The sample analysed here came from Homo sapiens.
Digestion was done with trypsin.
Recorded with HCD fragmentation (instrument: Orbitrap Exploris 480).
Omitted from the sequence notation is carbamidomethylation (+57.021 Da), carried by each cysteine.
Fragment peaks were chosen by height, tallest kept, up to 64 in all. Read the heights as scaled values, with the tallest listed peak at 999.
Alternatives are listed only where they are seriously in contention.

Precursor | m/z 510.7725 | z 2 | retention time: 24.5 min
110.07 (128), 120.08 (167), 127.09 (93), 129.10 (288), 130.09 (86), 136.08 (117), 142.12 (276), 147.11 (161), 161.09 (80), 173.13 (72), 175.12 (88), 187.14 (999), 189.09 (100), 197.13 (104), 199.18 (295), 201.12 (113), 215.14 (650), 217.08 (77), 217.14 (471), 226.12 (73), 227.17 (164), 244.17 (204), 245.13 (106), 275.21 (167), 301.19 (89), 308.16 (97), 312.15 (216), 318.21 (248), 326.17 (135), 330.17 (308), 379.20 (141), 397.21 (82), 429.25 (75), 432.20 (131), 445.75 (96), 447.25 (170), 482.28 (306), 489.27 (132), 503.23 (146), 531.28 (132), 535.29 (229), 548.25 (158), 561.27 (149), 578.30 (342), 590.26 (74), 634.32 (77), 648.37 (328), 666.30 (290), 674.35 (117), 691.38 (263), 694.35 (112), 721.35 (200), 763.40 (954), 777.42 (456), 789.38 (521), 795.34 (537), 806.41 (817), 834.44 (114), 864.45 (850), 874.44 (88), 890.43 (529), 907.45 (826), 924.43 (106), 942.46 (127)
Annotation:
mz,ion
129.10,y1-H2O
130.09,y1-NH3
147.11,y1
187.14,a2
189.09,TD-CO internal
197.13,b2-H2O
215.14,b2
217.08,TD internal
217.14,LM-CO internal
245.13,LM internal
301.19,y2-NH3
312.15,b3-H2O
318.21,y2
330.17,b3
429.25,y3-H2O
447.25,y3
561.27,y4-NH3
578.30,y4
674.35,y5-NH3
691.38,y5
789.38,y6-NH3
806.41,y6
874.44,b7
890.43,y7-NH3
907.45,y7
Top candidate: ITDLMEK[+43.0058]K - 90%
Precursor error: -1.6 ppm
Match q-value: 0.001
Protein: Myeloid cell nuclear differentiation antigen (MNDA, P41218)
Residues: 48-55
Precursor neutral mass: 1019.530 Da
Order not fixed by the main ion series: none